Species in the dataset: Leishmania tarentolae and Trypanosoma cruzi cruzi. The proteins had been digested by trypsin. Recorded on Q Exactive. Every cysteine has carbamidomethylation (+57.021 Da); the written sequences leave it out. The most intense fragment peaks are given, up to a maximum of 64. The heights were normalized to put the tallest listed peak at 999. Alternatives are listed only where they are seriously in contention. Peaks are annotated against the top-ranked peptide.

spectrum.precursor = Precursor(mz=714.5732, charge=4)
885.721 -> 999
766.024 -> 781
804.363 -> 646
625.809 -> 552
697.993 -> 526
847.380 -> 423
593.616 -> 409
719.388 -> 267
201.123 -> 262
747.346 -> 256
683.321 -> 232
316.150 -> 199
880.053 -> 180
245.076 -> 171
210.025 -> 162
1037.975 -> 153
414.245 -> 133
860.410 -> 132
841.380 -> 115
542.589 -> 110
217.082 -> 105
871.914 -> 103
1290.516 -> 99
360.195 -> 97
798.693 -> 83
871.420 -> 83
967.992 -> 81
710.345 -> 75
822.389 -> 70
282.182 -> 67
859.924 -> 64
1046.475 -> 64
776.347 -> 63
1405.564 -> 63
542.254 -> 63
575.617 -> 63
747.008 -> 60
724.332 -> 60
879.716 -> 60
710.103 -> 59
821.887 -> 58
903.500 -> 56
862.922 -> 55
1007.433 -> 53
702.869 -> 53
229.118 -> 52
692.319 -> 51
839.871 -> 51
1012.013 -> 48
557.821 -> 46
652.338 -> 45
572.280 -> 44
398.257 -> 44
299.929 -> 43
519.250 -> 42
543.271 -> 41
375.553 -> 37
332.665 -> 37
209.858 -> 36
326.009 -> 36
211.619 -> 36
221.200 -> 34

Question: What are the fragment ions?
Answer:
* 414.245 = y4
* 860.410 = y7 +WME
* 625.809 = y10++ +YAR
* 683.321 = y11++ +D
* 776.347 = y13++ +AD
* 593.616 = y15+++ +AR
* 697.993 = y18+++ +PTD
* 747.008 = y19+++ +F
* 766.024 = y20+++ +G
* 804.363 = y21+++ +N[Deamidated]
* 847.380 = y22+++ +E
* 885.721 = y23+++ +D
* 201.123 = b2 +SL
* 316.150 = b3 +D
* 1037.975 = y18-NH3++
* 217.082 = internal-TD
* 229.118 = internal-LD
* 245.076 = internal-DE

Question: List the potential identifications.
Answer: SLDEN[Deamidated]GFPTDARADDYARWMEAPAR
Confidence: 0.90

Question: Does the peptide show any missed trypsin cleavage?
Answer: Missed cleavages: 2; C-terminal to R12 and R18.